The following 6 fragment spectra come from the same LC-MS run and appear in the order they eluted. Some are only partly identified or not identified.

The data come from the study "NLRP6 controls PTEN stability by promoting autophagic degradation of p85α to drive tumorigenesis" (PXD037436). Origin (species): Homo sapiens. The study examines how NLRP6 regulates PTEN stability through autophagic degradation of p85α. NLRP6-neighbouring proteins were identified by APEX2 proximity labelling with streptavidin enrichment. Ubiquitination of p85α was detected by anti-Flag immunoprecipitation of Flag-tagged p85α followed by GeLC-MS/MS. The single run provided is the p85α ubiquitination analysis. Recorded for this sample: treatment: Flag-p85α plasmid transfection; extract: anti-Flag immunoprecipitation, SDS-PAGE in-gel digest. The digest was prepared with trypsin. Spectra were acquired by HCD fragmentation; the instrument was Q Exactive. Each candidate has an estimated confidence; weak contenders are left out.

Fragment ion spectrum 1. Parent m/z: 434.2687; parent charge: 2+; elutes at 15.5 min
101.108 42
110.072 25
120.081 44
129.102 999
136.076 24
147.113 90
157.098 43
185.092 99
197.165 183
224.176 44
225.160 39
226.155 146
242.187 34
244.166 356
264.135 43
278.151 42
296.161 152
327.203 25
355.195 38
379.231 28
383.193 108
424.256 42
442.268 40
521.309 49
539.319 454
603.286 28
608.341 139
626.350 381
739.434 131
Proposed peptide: KISPPTPK (firm, 99%)
Neutral mass: 866.523 Da
Matched peaks: 101.108 a1; 129.102 y1-H2O; 147.113 y1; 157.098 int SP-CO; 185.092 int SP; 224.176 b2-H2O; 225.160 b2-NH3; 226.155 y2-H2O; 242.187 b2; 244.166 y2; 278.151 int PPT-H2O; 296.161 int PPT; 327.203 y3-H2O; 383.193 int SPPT; 424.256 y4-H2O; 442.268 y4; 521.309 y5-H2O; 539.319 y5; 608.341 y6-H2O; 626.350 y6; 739.434 y7

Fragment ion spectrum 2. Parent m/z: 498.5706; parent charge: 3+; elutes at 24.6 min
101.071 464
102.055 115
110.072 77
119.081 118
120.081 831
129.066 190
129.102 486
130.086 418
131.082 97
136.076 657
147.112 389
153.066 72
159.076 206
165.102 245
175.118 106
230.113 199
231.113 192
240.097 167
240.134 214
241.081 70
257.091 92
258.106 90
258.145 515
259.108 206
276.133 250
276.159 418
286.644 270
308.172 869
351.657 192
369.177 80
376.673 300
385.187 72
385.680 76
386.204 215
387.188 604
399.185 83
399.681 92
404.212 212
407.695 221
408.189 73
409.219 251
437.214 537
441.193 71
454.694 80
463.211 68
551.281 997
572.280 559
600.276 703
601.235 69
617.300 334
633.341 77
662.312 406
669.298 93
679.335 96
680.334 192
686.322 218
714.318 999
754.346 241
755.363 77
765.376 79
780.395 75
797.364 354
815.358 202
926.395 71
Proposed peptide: [Carbamidomethyl]-LHEYNTQFQEK (fair, 65%); LH[Carbamidomethyl]EYNTQFQEK (speculative, 10%)
Same sequence; the site is what is uncertain.
Neutral mass: 1492.690 Da
Matched peaks (best match): 101.071 imm(Q); 102.055 imm(E); 110.072 imm(H); 120.081 imm(F); 129.102 y1-H2O; 130.086 y1-NH3; 136.076 imm(Y); 147.112 y1; 230.113 int TQ; 240.097 int QE-H2O; 258.106 int QE; 258.145 y2-H2O; 276.133 int QF; 276.159 y2; 308.172 b2; 386.204 y3-H2O; 387.188 y3-NH3; 399.185 b6-H2O^2; 399.681 b6-NH3^2; 404.212 y3; 408.189 b6^2; 409.219 a3; 437.214 b3; 463.211 b7-H2O^2; 551.281 y4; 572.280 a4; 600.276 b4; 662.312 y10^2; 679.335 y5; 686.322 a5; 714.318 b5; 780.395 y6; 797.364 b6-H2O; 815.358 b6; 926.395 b7-NH3

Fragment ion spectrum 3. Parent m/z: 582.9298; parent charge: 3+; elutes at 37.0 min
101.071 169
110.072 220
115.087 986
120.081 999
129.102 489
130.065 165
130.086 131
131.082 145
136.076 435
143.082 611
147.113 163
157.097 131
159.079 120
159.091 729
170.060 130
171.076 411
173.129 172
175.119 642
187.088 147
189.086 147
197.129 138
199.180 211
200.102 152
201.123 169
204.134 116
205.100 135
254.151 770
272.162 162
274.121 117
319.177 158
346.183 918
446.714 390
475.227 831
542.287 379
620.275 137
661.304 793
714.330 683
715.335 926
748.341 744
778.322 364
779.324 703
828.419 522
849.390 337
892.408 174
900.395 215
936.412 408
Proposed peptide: AAGFSSSTTSTSWEGNR isolated at M+1 (firm, 99%)
Neutral mass: 1745.768 Da (M+1 peak)
Matched peaks: 115.087 a2; 120.081 imm(F); 143.082 b2; 159.091 imm(W); 171.076 int ST-H2O; 175.119 y1; 189.086 int ST; 200.102 b3; 346.183 y3; 475.227 y4; 661.304 y5; 748.341 y6; 849.390 y7; 936.412 y8

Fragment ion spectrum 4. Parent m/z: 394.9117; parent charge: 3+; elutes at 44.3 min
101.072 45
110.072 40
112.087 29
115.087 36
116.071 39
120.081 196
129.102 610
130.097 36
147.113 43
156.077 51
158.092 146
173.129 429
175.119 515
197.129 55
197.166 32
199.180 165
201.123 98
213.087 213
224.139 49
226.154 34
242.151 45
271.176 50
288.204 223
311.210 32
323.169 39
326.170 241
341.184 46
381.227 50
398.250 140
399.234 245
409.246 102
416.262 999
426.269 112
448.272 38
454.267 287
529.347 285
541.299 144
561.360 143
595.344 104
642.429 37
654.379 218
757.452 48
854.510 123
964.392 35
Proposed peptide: SIKPDLIQLR (firm, 99%)
Neutral mass: 1181.713 Da
Matched peaks: 101.072 imm(Q); 112.087 imm(R-NH3); 158.092 y1-NH3; 173.129 a2; 175.119 y1; 201.123 b2; 213.087 int PD; 226.154 int KP; 242.151 int IQ; 271.176 y2-NH3; 288.204 y2; 311.210 b3-H2O; 326.170 int PDL; 341.184 int KPD; 398.250 y3-H2O; 399.234 y3-NH3; 409.246 b4-NH3; 416.262 y3; 426.269 b4; 448.272 b8^2; 454.267 int IKPD; 529.347 y4; 541.299 b5; 642.429 y5; 654.379 b6; 757.452 y6; 854.510 y7

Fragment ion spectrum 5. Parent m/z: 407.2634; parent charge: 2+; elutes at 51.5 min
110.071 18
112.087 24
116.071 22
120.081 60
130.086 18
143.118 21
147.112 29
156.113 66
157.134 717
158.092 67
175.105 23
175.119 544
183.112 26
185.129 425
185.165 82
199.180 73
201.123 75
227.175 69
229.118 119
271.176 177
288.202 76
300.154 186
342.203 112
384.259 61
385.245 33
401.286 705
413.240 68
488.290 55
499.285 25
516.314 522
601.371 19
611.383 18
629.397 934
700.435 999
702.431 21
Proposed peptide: IALDLLR (firm, 99%)
Neutral mass: 812.512 Da
Matched peaks: 112.087 imm(R-NH3); 157.134 a2; 158.092 y1-NH3; 175.119 y1; 185.129 b2; 199.180 int LL-CO; 201.123 int LD-CO; 227.175 int LL; 229.118 int LD; 271.176 y2-NH3; 288.202 y2; 300.154 int ALD; 342.203 int LDL; 384.259 y3-NH3; 385.245 a4; 401.286 y3; 413.240 b4; 499.285 y4-NH3; 516.314 y4; 611.383 y5-H2O; 629.397 y5; 700.435 y6

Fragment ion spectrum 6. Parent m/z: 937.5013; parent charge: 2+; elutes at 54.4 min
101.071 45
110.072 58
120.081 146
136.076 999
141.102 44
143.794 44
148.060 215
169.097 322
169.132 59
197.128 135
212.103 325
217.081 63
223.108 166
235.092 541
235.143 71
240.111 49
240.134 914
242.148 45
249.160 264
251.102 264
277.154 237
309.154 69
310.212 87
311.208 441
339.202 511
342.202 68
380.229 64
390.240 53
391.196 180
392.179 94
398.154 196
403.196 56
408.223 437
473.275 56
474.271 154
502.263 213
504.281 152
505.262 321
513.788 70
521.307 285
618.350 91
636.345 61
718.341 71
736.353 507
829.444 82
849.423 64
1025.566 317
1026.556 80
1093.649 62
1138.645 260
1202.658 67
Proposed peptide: YLLDLPNPVIPAAVYSE (firm, 99%)
Neutral mass: 1872.988 Da
Matched peaks: 136.076 imm(Y); 141.102 int PA-CO; 148.060 y1; 169.097 int PA; 169.132 int PV-CO; 197.128 int PV; 212.103 int PN; 217.081 y2-H2O; 223.108 int YS-CO; 235.092 y2; 240.134 int PAA; 242.148 int AAV; 249.160 a2; 251.102 int YS; 277.154 b2; 309.154 int PNP; 310.212 int PVI; 339.202 int PAAV; 342.202 int LLD; 390.240 b3; 398.154 y3; 408.223 int PNPV; 502.263 int PAAVY; 505.262 b4; 521.307 int PNPVI; 618.350 b5; 718.341 y7-H2O; 736.353 y7; 829.444 b7; 849.423 y8; 1025.566 b9; 1138.645 b10